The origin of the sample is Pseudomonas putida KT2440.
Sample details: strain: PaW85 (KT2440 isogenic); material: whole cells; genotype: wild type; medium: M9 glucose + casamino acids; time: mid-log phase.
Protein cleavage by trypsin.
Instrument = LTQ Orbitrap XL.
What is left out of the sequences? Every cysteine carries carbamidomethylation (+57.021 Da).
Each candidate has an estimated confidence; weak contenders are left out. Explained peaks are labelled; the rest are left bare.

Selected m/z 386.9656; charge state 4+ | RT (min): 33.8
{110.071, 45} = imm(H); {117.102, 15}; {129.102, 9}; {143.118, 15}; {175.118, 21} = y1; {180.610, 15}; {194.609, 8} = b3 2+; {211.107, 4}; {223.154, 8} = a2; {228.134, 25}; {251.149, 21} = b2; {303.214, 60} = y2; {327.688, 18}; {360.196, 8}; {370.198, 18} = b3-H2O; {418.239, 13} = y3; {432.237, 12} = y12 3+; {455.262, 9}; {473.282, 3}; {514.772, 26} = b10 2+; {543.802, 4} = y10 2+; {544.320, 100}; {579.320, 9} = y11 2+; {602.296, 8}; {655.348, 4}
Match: HLHAALRGDGVDKR
P(correct): 99%
Formula: C65H109N25O19; Precursor mass error: +0.1 ppm; Explained intensity: 51%; Cleavages seen: 7 of 13; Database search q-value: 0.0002; Protein match: Pseudouridine synthase (rluC, A0A140FW35); Residues: 164-177; Precursor neutral mass: 1543.833 Da